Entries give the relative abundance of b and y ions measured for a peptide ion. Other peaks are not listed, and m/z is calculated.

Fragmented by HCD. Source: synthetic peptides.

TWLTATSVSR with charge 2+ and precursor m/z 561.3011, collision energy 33
175.119=60 [y1+]
262.151=20 [y2+]
288.134=799 [b2+]
361.219=10 [y3+]
401.218=60 [b3+]
448.251=60 [y4+]
502.266=20 [b4+]
549.299=170 [y5+]
620.336=250 [y6+]
721.384=769 [y7+]
834.468=999 [y8+]
1020.547=10 [y9+]

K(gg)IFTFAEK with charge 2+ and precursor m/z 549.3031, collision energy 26
147.113=110 [y1+]
276.155=80 [y2+]
347.193=90 [y3+]
356.229=240 [b2+]
494.261=90 [y4+]
503.298=100 [b3+]
595.309=200 [y5+]
604.345=30 [b4+]
742.377=999 [y6+]
751.414=50 [b5+]
822.451=50 [b6+]
855.461=140 [y7+]
951.493=70 [b7+]

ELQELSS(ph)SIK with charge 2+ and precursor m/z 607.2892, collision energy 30
147.113=729 [y1+]
243.134=430 [b2+]
260.197=250 [y2+]
347.229=440 [y3+]
371.193=350 [b3+]
500.235=180 [b4+]
514.227=340 [y4+]
601.259=609 [y5+]
714.343=999 [y6+]
843.386=789 [y7+]
971.445=200 [y8+]

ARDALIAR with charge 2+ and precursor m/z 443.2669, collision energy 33
175.119=859 [y1+]
228.146=160 [b2+]
246.156=360 [y2+]
320.692=20 [b6++]
343.172=220 [b3+]
359.240=210 [y3+]
407.748=90 [y7++]
414.210=90 [b4+]
472.324=200 [y4+]
527.294=709 [b5+]
543.361=519 [y5+]
640.378=639 [b6+]
658.388=999 [y6+]
711.415=370 [b7+]